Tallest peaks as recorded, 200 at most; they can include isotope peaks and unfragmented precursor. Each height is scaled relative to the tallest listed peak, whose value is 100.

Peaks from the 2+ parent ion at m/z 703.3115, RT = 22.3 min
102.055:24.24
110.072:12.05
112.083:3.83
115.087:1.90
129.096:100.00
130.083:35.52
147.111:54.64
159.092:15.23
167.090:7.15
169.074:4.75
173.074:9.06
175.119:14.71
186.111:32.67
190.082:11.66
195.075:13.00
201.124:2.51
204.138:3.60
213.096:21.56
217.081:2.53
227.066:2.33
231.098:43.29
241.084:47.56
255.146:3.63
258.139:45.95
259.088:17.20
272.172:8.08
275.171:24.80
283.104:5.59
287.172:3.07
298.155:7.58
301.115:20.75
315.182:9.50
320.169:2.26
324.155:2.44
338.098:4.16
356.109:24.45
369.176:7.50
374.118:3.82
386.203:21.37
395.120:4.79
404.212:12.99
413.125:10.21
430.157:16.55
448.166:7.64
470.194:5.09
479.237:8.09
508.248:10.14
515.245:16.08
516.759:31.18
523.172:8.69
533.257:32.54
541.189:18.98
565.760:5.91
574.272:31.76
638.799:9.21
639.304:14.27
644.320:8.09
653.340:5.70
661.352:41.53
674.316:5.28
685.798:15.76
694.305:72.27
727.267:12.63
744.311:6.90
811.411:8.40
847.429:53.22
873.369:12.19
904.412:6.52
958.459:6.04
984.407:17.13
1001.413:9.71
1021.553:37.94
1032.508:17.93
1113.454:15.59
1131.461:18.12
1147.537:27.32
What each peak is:
147.111	y1
275.171	y2
404.212	y3
533.257	y4
661.352	y5
847.429	y6
1032.508	y8
516.759	y8++
1147.537	y9
574.272	y9++
638.799	y10++
259.088	b2
374.118	b3
873.369	b7
1131.461	b9
386.203	y3-H2O
515.245	y4-H2O
644.320	y5-NH3
958.459	y7-NH3
479.237	y7-H2O++
508.248	y8-NH3++
565.760	y9-NH3++
241.084	b2-H2O
356.109	b3-H2O
413.125	b4-H2O
541.189	b5-H2O
727.267	b6-H2O
984.407	b8-H2O
1113.454	b9-H2O
102.055	a1
231.098	a2
694.305	p-H2O++
301.115	internal DGQ
315.182	internal WK
430.157	internal EDGQ
159.092	imm W
639.304	y10++ 13C
Leading candidate: EEDGQWKEEQK (confidence 0.90)
Elemental formula: C59H88N16O24; Protein match: Protein SEC13 homolog (SEC13, A0A8V0ZWR5); Position in protein: 212-222; Neutral mass: 1404.608 Da; Stretches of unproven order: G4-Q5

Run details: Sample source (organism): Gallus gallus. Sample details: strain: specific-pathogen-free White Leghorn; material: spleen; time: 4 days post-infection. Proteins were digested with trypsin. Spectra were acquired on Q Exactive.